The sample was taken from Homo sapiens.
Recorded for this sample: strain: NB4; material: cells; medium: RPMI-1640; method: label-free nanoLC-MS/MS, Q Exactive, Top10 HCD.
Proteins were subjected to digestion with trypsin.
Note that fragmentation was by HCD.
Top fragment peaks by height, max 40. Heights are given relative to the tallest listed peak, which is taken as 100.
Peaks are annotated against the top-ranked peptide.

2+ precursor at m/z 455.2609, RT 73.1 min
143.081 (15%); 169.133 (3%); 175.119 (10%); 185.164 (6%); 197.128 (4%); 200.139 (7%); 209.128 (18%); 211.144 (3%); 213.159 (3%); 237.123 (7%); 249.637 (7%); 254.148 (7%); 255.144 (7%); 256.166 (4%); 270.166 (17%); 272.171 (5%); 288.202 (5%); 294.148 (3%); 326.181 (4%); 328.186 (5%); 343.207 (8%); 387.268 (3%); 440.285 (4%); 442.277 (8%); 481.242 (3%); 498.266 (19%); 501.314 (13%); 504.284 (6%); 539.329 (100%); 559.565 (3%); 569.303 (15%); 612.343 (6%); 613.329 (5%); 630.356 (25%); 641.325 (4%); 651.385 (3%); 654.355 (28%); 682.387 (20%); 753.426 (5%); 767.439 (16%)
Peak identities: y_1 +R (175.119); y_2 +P (272.171); y_3 +A (343.207); y_4 +V (442.277); y_5 +P (539.329); y_5 2+ (270.166); y_6 +D (654.355); y_7 +I (767.439); b_1 +(carb)-V (143.081); b_2 +I (256.166); y_2-NH3 (255.144); y_3-NH3 (326.181); PV-CO internal (169.133); PV internal (197.128)
Best hit: (carb)-VIDPVAPR
Probability: 0.99
PTMs: carbamylation on the N-terminus | Elemental formula: C40H68N12O12 | Error: -0.8 ppm | Cleavages seen: 7 of 7 | Protein match: Bifunctional glutamate/proline--tRNA ligase (EPRS1, P07814) | Residues: 499-506 | Measured neutral mass: 908.507 Da